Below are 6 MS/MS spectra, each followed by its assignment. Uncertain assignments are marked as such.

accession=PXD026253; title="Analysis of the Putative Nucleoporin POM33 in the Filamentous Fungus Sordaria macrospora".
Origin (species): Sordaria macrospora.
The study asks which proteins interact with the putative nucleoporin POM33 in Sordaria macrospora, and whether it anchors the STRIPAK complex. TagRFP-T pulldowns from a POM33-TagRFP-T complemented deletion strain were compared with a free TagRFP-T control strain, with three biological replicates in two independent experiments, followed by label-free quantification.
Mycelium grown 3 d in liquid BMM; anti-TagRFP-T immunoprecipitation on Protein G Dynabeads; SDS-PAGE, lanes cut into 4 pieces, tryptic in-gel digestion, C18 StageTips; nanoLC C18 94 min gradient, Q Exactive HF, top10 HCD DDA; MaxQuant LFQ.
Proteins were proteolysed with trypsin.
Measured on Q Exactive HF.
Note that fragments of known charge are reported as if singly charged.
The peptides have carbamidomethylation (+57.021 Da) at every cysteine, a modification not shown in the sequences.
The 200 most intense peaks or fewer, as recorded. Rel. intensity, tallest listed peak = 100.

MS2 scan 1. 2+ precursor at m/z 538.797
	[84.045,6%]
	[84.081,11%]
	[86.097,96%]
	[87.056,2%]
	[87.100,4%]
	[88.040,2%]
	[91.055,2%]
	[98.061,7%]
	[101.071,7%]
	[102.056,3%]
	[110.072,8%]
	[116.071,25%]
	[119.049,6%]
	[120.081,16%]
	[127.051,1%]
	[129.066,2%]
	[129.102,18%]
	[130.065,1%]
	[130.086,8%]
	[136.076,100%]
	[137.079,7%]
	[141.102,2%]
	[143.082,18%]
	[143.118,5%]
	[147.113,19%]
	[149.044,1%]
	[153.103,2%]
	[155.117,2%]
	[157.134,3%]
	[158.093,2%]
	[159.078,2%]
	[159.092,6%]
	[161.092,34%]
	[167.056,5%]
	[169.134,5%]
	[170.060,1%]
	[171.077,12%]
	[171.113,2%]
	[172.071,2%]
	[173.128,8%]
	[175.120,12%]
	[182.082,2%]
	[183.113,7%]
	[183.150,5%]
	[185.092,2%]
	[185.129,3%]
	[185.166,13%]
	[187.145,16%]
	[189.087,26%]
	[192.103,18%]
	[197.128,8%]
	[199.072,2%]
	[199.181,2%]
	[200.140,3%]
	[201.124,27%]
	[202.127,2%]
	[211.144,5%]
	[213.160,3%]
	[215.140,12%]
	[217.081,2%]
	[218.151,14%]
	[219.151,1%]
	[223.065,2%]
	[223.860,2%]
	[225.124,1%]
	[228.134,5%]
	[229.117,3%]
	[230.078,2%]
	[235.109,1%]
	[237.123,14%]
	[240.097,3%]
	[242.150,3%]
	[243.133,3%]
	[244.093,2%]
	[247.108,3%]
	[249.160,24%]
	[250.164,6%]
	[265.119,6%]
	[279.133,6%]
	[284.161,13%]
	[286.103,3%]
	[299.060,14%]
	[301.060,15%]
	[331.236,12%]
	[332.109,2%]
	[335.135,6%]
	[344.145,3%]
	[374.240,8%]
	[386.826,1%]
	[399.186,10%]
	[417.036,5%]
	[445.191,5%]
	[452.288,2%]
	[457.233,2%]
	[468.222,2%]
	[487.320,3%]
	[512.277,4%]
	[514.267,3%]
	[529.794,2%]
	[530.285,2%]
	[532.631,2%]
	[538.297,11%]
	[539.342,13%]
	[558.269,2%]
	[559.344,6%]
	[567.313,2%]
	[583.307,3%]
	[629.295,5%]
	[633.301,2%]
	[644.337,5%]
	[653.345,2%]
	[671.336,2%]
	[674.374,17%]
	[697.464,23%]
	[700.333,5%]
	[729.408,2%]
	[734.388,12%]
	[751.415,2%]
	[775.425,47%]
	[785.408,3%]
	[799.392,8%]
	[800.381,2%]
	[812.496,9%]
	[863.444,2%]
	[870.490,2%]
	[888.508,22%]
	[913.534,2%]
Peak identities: 84.081 (immonium K-NH3), 86.097 (immonium L/I), 87.100 (immonium L/I iso1), 88.040 (immonium D), 129.102 (y1-H2O+), 130.086 (y1-NH3+), 147.113 (y1+), 161.092 (a2+), 171.077 (b2-H2O+), 189.087 (b2+), 200.140 (y2-H2O+), 201.124 (y2-NH3+), 202.127 (y2-NH3+ iso1), 218.151 (y2+), 284.161 (b3-H2O+), 331.236 (y3+), 332.109 (int(TDS(+27.99))), 344.145 (int(DS(+27.99)L)), 445.191 (int(LTDS(+27.99))), 457.233 (int(DS(+27.99)LL)), 529.794 (precursor-H2O++), 530.285 (precursor-NH3++), 559.344 (y5+), 674.374 (y6+), 775.425 (y7+), 870.490 (y8-H2O+), 888.508 (y8+)
Putative IDs:
#1 STLTDS(+27.99)LLAK 90%
Monoisotopic mass: 1075.5761 Da
Cleavages seen: 7 of 9
Taxon: Sordaria macrospora

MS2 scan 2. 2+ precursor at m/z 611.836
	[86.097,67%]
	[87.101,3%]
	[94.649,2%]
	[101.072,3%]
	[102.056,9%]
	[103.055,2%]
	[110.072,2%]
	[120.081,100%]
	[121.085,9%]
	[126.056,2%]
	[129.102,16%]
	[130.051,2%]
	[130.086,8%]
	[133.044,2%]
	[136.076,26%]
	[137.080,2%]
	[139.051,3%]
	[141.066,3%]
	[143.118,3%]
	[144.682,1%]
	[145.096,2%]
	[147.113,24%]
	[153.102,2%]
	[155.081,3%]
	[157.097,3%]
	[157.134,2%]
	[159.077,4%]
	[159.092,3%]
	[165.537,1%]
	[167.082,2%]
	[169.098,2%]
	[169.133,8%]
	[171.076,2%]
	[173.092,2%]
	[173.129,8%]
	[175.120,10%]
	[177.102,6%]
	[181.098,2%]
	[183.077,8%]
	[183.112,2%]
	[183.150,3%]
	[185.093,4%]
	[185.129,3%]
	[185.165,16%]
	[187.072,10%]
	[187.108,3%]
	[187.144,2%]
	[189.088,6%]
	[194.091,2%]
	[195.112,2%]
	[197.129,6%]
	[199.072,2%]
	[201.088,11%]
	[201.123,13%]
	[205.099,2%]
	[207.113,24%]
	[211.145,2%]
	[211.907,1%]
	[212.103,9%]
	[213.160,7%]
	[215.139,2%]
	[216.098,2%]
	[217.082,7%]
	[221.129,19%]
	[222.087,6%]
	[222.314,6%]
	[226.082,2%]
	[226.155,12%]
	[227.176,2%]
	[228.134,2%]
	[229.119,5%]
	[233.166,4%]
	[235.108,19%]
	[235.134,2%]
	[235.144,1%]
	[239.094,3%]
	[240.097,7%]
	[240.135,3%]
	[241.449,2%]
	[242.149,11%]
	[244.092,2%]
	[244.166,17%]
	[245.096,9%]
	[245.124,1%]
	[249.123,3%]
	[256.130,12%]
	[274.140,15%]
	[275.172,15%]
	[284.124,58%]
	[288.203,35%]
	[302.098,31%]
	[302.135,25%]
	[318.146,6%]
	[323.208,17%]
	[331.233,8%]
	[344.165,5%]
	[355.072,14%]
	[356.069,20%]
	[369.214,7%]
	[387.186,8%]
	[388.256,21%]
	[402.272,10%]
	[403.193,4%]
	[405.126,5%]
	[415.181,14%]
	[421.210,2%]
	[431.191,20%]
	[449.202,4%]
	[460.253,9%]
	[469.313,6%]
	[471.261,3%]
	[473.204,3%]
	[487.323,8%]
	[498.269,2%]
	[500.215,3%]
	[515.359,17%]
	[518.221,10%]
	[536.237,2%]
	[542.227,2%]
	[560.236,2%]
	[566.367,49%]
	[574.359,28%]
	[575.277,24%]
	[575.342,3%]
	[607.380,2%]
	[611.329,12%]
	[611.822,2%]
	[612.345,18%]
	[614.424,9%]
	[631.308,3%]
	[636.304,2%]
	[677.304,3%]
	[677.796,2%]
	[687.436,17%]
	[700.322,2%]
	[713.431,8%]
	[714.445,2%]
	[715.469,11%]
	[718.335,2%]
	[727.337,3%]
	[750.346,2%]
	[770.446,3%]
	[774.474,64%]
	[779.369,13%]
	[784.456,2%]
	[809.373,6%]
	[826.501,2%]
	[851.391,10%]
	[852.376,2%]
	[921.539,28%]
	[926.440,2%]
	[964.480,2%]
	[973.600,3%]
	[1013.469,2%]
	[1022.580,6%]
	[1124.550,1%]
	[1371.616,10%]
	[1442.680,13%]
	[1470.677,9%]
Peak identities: 86.097 (immonium L/I), 87.101 (immonium L/I iso1), 101.072 (immonium Q), 102.056 (a1+), 120.081 (immonium F), 121.085 (immonium F iso1), 129.102 (y1-H2O+), 130.051 (b1+), 130.086 (y1-NH3+), 147.113 (y1+), 169.098 (int(SV-H2O)), 173.092 (a2+), 173.129 (int(SI-CO)), 183.077 (b2-H2O+), 183.112 (int(SI-H2O)), 185.165 (int(VL-CO)), 187.108 (int(SV)), 201.088 (b2+), 201.123 (int(SI)), 207.113 (int(FS-CO)), 213.160 (int(VL)), 221.129 (int(TF-CO)), 235.108 (int(FS)), 242.149 (int(LQ)), 249.123 (int(TF)), 274.140 (a3+), 275.172 (y2+), 284.124 (b3-H2O+), 302.135 (b3+), 388.256 (y3+), 421.210 (a4+), 431.191 (b4-H2O+), 449.202 (b4+), 469.313 (y4-H2O+), 487.323 (y4+), 518.221 (b5-H2O+), 536.237 (b5+), 574.359 (y5+), 631.308 (b6-H2O+), 687.436 (y6+), 718.335 (b7-H2O+), 774.474 (y7+), 921.539 (y8+), 1022.580 (y9+)
Putative IDs:
#1 (+27.99)-TATFSISVLQK 85%
Monoisotopic mass: 1221.6605 Da
Cleavages seen: 10 of 10
Taxon: Sordaria macrospora

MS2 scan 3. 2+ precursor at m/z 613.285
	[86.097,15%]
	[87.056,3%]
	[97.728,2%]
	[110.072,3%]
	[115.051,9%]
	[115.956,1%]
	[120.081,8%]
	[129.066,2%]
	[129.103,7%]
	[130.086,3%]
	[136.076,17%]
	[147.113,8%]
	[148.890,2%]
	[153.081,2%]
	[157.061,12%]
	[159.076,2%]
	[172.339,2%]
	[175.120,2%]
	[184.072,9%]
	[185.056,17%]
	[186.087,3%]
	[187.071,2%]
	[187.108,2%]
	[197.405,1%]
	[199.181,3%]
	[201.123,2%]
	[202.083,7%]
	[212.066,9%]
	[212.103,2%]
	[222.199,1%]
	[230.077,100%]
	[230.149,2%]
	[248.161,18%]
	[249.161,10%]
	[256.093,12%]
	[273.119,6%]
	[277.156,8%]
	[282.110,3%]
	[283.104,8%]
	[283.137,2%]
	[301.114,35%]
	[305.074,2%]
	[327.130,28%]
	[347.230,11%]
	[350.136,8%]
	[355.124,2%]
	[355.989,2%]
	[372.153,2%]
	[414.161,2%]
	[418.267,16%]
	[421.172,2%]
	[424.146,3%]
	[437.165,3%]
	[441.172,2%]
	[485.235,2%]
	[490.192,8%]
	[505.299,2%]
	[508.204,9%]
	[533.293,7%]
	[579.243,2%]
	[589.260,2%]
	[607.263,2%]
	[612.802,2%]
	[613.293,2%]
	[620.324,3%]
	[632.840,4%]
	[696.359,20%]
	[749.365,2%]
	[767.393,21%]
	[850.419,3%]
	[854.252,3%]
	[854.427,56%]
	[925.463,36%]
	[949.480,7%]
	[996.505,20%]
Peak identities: 87.056 (a1+), 129.103 (y1-H2O+), 130.086 (y1-NH3+), 136.076 (immonium Y), 147.113 (y1+), 159.076 (int(AS)), 187.071 (int(N(+0.98)A)), 201.123 (int(VT)), 202.083 (a2+), 212.066 (b2-H2O+), 230.077 (b2+), 230.149 (y2-H2O+), 248.161 (y2+), 273.119 (a3+), 283.104 (b3-H2O+), 301.114 (b3+), 347.230 (y3+), 350.136 (int(AYD)), 355.124 (b4-NH3+), 372.153 (b4+), 418.267 (y4+), 421.172 (int(AYDA)), 437.165 (int(SAYD)), 441.172 (b5-H2O+), 533.293 (y5+), 613.293 (precursor++), 696.359 (y6+), 767.393 (y7+), 854.427 (y8+), 925.463 (y9+), 996.505 (y10+)
Putative IDs:
#1 NN(+0.98)AASAYDAVTK 70%
#2 N(+0.98)NAASAYDAVTK 25%
Too few site-determining ions to place the modification firmly.
Taxon: Sordaria macrospora

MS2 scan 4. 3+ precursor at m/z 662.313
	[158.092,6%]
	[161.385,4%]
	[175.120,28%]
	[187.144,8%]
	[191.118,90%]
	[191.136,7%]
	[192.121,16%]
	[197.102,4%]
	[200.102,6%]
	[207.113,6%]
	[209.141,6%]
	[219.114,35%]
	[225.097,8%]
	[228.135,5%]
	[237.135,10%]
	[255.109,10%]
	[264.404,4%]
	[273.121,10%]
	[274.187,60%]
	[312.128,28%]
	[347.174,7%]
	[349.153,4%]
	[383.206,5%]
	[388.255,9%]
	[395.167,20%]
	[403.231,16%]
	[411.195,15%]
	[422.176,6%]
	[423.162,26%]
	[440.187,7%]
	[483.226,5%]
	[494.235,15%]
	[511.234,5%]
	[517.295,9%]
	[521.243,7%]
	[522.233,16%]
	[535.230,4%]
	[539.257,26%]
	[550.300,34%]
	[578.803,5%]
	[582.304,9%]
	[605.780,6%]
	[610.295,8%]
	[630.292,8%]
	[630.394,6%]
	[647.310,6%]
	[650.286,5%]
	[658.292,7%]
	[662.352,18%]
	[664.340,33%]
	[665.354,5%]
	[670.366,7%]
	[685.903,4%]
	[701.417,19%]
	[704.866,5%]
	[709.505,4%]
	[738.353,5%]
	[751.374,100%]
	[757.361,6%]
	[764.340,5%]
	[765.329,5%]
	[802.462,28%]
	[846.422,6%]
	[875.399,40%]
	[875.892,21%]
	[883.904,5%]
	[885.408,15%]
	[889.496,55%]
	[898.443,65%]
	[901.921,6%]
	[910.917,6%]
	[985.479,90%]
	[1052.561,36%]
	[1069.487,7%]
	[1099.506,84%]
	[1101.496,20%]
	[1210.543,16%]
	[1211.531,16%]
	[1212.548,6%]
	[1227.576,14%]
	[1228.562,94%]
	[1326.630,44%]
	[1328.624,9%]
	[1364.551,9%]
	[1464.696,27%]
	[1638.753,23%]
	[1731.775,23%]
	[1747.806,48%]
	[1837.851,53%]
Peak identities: 158.092 (y1-NH3+), 175.120 (y1+), 191.118 (a2+), 192.121 (a2+ iso1), 197.102 (int(SH-CO)), 200.102 (int(AQ)), 209.141 (int(HV-CO)), 219.114 (b2+), 225.097 (int(SH)), 228.135 (int(VQ)), 237.135 (int(HV)), 274.187 (y2+), 312.128 (int(SSH)), 347.174 (b3+), 349.153 (int(NSF)), 403.231 (y3+), 440.187 (int(QSSH)), 521.243 (b5+), 535.230 (b10-NH3++), 550.300 (y4+), 605.780 (y10-NH3++), 647.310 (y5-NH3+), 658.292 (b6+), 664.340 (y5+), 751.374 (y6+), 757.361 (b7+), 885.408 (b8+), 898.443 (y7+), 985.479 (y8+), 1069.487 (b10-NH3+), 1099.506 (y9+), 1210.543 (y10-NH3+), 1227.576 (y10+), 1326.630 (y11+), 1747.806 (y15-H2O+)
Putative IDs:
#1 FAQSSHVQNSFSNFEVR picked at isotope +1 40%
#2 FAQSSHVQN(+0.98)SFSNFEVR 40%
#3 FAQSSHVQ(+0.98)NSFSNFEVR 5%
Taxon: Sordaria macrospora

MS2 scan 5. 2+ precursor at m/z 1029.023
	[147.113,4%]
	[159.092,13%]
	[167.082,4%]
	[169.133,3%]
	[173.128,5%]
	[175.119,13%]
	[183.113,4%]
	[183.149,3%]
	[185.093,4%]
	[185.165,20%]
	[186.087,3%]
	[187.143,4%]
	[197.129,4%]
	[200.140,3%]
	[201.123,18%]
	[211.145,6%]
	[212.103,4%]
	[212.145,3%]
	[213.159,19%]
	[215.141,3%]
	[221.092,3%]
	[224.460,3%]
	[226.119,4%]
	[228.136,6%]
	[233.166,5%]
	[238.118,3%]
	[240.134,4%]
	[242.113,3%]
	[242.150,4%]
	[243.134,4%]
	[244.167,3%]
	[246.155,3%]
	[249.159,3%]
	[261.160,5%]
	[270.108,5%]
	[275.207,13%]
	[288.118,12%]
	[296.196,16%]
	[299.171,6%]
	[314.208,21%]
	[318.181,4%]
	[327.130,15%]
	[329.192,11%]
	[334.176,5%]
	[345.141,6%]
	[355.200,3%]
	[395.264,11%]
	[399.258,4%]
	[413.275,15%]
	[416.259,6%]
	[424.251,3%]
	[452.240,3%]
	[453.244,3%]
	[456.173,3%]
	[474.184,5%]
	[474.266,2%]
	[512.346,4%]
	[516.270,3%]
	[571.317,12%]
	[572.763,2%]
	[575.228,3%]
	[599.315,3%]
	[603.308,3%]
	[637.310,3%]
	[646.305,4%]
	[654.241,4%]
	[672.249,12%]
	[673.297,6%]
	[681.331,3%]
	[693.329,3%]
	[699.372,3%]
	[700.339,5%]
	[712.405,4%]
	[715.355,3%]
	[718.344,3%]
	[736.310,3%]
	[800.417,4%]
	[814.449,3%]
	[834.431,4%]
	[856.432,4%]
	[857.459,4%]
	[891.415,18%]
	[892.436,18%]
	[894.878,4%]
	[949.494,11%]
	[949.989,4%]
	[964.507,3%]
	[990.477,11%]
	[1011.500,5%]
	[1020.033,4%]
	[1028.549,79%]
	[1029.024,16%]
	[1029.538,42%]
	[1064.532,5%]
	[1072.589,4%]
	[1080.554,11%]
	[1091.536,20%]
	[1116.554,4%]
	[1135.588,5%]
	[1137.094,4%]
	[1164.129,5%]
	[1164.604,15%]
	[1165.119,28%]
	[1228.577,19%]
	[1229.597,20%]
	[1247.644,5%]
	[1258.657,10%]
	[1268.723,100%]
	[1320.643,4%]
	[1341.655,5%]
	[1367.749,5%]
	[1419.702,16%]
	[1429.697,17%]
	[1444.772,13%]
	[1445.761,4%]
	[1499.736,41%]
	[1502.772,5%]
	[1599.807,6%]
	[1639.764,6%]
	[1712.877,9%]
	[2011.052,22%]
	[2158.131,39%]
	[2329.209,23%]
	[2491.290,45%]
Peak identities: 175.119 (y1+), 270.108 (b3-H2O+), 288.118 (b3+), 327.130 (b4-H2O+), 345.141 (b4+), 416.259 (y3+), 456.173 (b5-H2O+), 474.184 (b5+), 575.228 (b6+), 672.249 (b7-H2O+), 1020.033 (precursor-H2O++), 1029.024 (precursor++), 1268.723 (y11+)
Putative IDs:
#1 (+27.99)-SATGETDVPADLTELILQR 35%

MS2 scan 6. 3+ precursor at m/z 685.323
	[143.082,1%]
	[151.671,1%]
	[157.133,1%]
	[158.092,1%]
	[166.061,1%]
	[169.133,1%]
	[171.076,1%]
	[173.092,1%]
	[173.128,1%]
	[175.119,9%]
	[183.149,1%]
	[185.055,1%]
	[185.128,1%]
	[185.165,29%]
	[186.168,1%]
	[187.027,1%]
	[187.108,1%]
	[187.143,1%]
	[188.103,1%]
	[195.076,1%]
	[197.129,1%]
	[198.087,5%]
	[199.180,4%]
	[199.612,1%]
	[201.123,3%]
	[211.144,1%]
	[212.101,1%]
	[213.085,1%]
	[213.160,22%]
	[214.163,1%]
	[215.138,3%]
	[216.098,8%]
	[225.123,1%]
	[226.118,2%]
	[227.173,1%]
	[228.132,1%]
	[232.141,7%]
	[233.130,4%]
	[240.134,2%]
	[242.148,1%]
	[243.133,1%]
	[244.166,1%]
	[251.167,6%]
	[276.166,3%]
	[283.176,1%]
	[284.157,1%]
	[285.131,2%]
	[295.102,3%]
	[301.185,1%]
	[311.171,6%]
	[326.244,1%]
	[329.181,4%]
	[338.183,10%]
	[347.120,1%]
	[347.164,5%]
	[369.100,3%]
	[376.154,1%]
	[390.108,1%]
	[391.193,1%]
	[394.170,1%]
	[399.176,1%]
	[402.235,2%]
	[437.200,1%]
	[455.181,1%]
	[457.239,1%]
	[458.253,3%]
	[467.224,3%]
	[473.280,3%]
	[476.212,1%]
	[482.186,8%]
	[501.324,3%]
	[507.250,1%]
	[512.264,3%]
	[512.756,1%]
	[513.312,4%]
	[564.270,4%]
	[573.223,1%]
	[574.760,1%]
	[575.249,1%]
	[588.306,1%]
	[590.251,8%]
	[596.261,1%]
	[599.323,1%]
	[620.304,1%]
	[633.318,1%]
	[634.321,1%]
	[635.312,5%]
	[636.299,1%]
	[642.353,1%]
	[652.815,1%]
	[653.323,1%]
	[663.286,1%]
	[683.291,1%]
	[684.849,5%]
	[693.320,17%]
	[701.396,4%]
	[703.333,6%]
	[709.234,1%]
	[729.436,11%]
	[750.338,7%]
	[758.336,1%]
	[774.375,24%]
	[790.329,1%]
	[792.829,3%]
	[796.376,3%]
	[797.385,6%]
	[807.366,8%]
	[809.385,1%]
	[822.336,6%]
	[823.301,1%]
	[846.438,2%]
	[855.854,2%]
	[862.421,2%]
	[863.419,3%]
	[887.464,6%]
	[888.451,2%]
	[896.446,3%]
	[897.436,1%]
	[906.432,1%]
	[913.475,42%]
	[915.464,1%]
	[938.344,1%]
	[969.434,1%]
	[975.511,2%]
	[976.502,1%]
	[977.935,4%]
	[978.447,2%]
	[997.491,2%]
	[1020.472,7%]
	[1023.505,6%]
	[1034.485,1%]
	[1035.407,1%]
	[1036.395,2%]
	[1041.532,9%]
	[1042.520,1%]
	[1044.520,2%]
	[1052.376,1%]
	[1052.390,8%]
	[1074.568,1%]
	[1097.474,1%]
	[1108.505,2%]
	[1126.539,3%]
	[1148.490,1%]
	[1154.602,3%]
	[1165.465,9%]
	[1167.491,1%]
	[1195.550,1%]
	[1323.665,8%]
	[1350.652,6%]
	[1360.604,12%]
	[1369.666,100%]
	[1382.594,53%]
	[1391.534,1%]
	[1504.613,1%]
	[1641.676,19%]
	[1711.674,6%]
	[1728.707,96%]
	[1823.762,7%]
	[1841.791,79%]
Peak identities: 158.092 (y1-NH3+), 173.128 (int(IS-CO)), 175.119 (y1+), 185.165 (a2+), 186.168 (a2+ iso1), 199.180 (int(LI-CO)), 201.123 (int(IS)), 212.101 (int(NP)), 213.085 (int(DP)), 213.160 (b2+), 214.163 (b2+ iso1), 226.118 (int(PQ)), 227.173 (int(LI)), 311.171 (int(VNP)), 326.244 (b3+), 338.183 (y2+), 347.120 (int(SGSD)), 347.164 (y5++), 467.224 (y3+), 683.291 (y11-NH3++), 693.320 (y5+), 790.329 (y6-NH3+), 792.829 (y13++), 807.366 (y6+), 855.854 (y15-H2O++), 906.432 (y7+), 969.434 (y17-NH3++), 977.935 (y17++), 1020.472 (y8+), 1034.485 (b10+), 1382.594 (y11+), 1641.676 (y14+), 1711.674 (y15-NH3+), 1728.707 (y15+), 1841.791 (y16+)
Putative IDs:
#1 VLISGSDPQDNVNPEEYR, carrying a sodium ion in place of a proton (+21.982 Da) at an undetermined site 90%
Taxon: Sordaria macrospora